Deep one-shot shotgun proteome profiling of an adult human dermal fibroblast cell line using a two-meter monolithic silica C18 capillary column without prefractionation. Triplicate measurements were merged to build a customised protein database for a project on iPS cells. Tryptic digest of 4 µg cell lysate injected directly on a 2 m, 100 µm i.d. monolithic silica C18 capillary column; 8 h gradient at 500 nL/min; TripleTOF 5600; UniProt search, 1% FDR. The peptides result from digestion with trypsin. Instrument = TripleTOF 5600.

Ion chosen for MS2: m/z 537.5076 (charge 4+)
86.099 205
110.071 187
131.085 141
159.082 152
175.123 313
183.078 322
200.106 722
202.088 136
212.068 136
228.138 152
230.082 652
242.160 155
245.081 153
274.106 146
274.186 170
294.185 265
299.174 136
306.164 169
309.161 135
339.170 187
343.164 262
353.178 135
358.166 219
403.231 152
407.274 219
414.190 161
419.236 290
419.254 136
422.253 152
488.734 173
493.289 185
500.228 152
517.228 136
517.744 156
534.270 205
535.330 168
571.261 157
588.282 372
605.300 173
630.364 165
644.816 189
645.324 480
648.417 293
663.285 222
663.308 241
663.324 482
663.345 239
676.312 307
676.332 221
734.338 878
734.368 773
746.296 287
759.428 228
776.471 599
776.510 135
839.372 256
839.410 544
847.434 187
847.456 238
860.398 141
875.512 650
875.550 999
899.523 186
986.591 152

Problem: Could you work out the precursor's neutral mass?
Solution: 2146.001 Da. Working: subtract the proton mass 1.00728 from the m/z, then multiply by 4.

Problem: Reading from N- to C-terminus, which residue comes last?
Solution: The residue is arginine (R).

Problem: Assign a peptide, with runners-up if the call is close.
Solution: SADESGQALLAAGHYASDEVR
Reliability: firm

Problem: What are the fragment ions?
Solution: 274.19 is y2; 403.23 is y3; 605.30 is y5; 676.33 is y6; 488.73 is y8^2; 517.23 is y9^2; 588.28 is y11^2; 644.82 is y12^2; 534.27 is y15^3; 274.11 is b3; 746.30 is b8; 86.10 is Imm-L/I; 110.07 is Imm-H

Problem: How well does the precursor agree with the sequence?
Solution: Taking 537.5054 as the calculated m/z, the error equals +4.0 ppm.

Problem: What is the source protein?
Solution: Spectrin alpha chain, non-erythrocytic 1 (SPTAN1, Q13813), residues 419 to 439.

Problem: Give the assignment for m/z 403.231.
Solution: Peak at m/z 403.231, assigned y3: the last 3 residues (EVR), charge 1+.